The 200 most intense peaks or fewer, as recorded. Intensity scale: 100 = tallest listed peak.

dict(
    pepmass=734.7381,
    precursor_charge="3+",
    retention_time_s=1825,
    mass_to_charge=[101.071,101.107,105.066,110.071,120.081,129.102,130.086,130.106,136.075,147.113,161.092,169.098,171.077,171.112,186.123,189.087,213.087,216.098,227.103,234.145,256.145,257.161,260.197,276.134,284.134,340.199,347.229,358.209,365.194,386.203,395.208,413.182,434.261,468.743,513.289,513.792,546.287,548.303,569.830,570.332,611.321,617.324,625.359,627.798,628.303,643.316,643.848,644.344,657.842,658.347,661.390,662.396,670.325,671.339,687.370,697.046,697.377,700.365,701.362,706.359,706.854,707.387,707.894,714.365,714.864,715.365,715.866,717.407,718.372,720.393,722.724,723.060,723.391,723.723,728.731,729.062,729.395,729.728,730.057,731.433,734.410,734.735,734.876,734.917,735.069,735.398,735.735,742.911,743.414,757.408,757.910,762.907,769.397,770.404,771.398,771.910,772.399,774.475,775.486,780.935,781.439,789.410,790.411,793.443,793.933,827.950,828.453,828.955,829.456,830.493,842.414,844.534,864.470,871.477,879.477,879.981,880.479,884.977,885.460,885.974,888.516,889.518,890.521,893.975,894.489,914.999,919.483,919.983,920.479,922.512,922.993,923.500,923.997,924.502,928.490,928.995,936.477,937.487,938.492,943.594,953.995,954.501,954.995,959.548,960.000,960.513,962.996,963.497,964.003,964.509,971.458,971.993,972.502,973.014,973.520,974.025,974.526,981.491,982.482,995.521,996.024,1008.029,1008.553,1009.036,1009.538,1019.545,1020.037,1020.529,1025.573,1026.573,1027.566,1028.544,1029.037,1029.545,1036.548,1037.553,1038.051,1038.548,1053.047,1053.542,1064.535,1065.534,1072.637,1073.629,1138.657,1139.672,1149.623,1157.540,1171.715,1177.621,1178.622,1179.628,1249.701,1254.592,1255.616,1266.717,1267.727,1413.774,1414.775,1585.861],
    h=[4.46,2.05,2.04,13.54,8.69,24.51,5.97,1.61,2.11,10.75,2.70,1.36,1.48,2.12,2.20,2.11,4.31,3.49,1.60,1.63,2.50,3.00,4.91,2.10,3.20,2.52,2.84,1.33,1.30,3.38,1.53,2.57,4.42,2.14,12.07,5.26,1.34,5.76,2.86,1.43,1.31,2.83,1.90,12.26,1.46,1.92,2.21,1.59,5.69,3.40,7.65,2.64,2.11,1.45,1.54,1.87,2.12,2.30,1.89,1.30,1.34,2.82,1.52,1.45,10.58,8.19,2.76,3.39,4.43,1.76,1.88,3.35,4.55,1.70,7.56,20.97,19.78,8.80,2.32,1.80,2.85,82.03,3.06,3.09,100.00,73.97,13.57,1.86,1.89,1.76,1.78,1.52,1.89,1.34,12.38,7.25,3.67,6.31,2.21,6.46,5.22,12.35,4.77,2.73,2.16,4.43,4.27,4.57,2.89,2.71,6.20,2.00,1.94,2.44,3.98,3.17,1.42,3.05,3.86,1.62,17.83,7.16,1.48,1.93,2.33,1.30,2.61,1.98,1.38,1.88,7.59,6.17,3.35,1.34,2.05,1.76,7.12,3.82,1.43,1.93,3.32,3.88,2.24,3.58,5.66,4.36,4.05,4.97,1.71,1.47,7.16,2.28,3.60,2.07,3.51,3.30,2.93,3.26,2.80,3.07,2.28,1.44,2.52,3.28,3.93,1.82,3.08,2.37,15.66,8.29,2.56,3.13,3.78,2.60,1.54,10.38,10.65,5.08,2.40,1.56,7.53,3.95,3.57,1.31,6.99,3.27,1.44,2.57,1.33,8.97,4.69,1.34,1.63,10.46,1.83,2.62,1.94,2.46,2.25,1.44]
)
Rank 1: KGATSTATAFQLHNILNSSLK
Reliability: 99%
Species: Akkermansia muciniphila
Annotation:
y1 147.113
y2 260.197
y3 347.229
y4 434.261
y5 548.303
y6 661.390
y7 774.475
y8 888.516
y9 1025.573
y9(2+) 513.289
y10 1138.657
y10(2+) 569.830
y11 1266.717
y12 1413.774
y13(2+) 742.911
y14 1585.861
y14(2+) 793.443
y16(2+) 879.477
y17(2+) 922.993
y18(2+) 973.520
y19(2+) 1009.036
y20(2+) 1037.553
b2 186.123
b3 257.161
b4 358.209
b6 546.287
b7 617.324
b8 718.372
b9 789.410
b9(2+) 395.208
b10 936.477
b10(2+) 468.743
b11 1064.535
b12 1177.621
b13(2+) 657.842
b14(2+) 714.864
b15(2+) 771.398
b16(2+) 827.950
b17(2+) 884.977
b18(2+) 928.490
b19(2+) 971.993
b20(2+) 1028.544
y1-H2O 129.102
y1-NH3 130.086
y9-NH3 1008.553
y11-NH3 1249.701
b2-NH3 169.098
b3-H2O(2+) 120.081
b4-H2O 340.199
b8-H2O 700.365
b9-H2O(2+) 386.203
b14-NH3(2+) 706.359
b18-H2O(2+) 919.483
b19-H2O(2+) 962.996
b20-H2O(2+) 1019.545
b20-NH3(2+) 1020.037
a1 101.107
a11 1036.548
a12 1149.623
p-H2O(3+) 728.731
p-NH3(3+) 729.062
p(3+) 734.735
internal-TS-CO 161.092
internal-TS-H2O 171.077
internal-TS 189.087
internal-FQ 276.134
internal-LHN 365.194
immonium Q 101.071
immonium H 110.071
y1-H2O+i 130.106
y9(2+)+i 513.792
y10(2+)+i 570.332
b13(2+)+i 658.347
y6+i 662.396
b8-H2O+i 701.362
b14-NH3(2+)+i 706.854
b14(2+)+i 715.365
b14(2+)+2i 715.866
p-NH3(3+)+i 729.395
p-NH3(3+)+2i 729.728
p-NH3(3+)+3i 730.057
p(3+)+i 735.069
p(3+)+2i 735.398
p(3+)+3i 735.735
y13(2+)+i 743.414
b9+i 790.411
b16(2+)+i 828.453
b16(2+)+2i 828.955
b16(2+)+3i 829.456
y16(2+)+i 879.981
y16(2+)+2i 880.479
y8+i 889.518
y8+2i 890.521
b18-H2O(2+)+i 919.983
b18-H2O(2+)+2i 920.479
y17(2+)+i 923.500
y17(2+)+2i 923.997
y17(2+)+3i 924.502
b18(2+)+i 928.995
b10+i 937.487
b10+2i 938.492
b19-H2O(2+)+i 963.497
b19-H2O(2+)+2i 964.003
b19-H2O(2+)+3i 964.509
b19(2+)+i 972.502
y18(2+)+i 974.025
y18(2+)+2i 974.526
y19(2+)+i 1009.538
b20-NH3(2+)+i 1020.529
y9+i 1026.573
b20(2+)+i 1029.037
b20(2+)+2i 1029.545
y20(2+)+i 1038.051
y20(2+)+2i 1038.548
b11+i 1065.534
b12+i 1178.622
b12+2i 1179.628
y11+i 1267.727
y12+i 1414.775

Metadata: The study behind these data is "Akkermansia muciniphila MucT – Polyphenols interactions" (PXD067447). The specimen is from Akkermansia muciniphila ATCC BAA-835. The protein sample was treated with trypsin for digestion. Recorded with HCD fragmentation (instrument: Orbitrap Exploris 480).